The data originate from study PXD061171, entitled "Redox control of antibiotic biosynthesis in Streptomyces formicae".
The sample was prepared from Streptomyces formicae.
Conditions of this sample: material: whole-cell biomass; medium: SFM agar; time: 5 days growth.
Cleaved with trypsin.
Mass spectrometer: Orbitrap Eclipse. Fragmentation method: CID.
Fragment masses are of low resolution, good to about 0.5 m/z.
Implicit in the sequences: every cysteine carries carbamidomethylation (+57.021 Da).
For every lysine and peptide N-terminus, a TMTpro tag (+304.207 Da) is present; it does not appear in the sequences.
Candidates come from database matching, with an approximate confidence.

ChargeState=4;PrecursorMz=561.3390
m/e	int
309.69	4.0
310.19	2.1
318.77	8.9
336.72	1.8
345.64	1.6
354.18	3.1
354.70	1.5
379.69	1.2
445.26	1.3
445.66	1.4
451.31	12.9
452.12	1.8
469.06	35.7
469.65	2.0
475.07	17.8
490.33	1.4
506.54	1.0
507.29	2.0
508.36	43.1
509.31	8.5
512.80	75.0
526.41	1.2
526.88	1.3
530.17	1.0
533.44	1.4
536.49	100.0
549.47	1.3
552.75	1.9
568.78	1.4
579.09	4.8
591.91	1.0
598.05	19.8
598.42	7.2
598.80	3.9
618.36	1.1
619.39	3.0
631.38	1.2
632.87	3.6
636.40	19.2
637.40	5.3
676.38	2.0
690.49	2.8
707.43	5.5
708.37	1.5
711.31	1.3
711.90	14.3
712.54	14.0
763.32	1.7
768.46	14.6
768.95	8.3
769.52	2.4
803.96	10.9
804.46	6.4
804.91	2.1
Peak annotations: 318.77: y3 2+, 354.18: y4 2+, 451.31: y1, 452.12: y1 13C, 469.06: b3 2+, 508.36: y2, 509.31: y2 13C, 619.39: y3-NH3, 632.87: b6 2+, 636.40: y3, 637.40: y3 13C, 690.49: y4-NH3, 707.43: y4, 708.37: y4 13C, 711.90: b8 2+, 768.46: b9 2+, 803.96: b10 2+
Possible sequences:
  AKEQAQSALAQGK, probability 99%
PTMs: only the fixed ones | Chemical formula: C79[13C]21H171N21[15N]6O29 | Calculated monoisotopic mass: 2241.3263 Da | Precursor error: +0.3 ppm | Intensity explained: 39% | Taxon: Streptomyces formicae | Neutral mass: 2241.327 Da | Stretches of unproven order: A1-E3, Q4-Q6, S7-A8